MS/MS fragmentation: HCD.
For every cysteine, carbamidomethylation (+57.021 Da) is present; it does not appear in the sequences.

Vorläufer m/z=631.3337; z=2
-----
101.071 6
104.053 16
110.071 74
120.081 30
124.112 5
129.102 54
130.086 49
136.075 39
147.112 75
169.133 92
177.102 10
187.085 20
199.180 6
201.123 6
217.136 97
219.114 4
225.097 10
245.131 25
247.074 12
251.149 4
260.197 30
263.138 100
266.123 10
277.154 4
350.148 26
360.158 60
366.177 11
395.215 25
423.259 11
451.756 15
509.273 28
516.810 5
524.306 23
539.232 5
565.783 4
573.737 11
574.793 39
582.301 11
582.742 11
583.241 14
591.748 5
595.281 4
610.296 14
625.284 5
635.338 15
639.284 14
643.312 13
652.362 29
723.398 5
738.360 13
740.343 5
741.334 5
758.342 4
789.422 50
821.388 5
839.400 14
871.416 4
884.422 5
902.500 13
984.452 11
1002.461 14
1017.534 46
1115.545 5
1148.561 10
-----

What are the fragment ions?
mz,ion
147.112,y1 +K
260.197,y2 +L
423.259,y3 +Y
524.306,y4 +T
652.362,y5 +Q
789.422,y6 +H
395.215,y6++
902.500,y7 +L
451.756,y7++
1017.534,y8 +D
509.273,y8++
1148.561,y9 +M
574.793,y9++
245.131,b2 +LM
360.158,b3 +D
610.296,b5 +LH
738.360,b6 +Q
839.400,b7 +T
1002.461,b8 +Y
1115.545,b9 +L
129.102,y1-H2O
130.086,y1-NH3
635.338,y5-NH3
565.783,y9-H2O++
821.388,b7-H2O
984.452,b8-H2O
217.136,a2
582.301,a5
247.074,int MD
251.149,int LH
266.123,int HQ
277.154,int YL
366.177,int DLH
101.071,immonium Q
104.053,immonium M
110.071,immonium H
136.075,immonium Y

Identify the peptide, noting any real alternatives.
LMDLHQTYLK, probability 0.99

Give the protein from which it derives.
Cyclin-A2 (CCNA2, P20248), residues 391 to 400.

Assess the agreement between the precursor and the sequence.
The calculated m/z is 631.3341, so the error is -0.6 ppm.

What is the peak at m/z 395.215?
m/z 395.215 is identified as y6++, representing the last 6 residues (HQTYLK), charge 2+.

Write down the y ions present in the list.
y1, y2, y3, y4, y5, y6, y7, y8 and y9.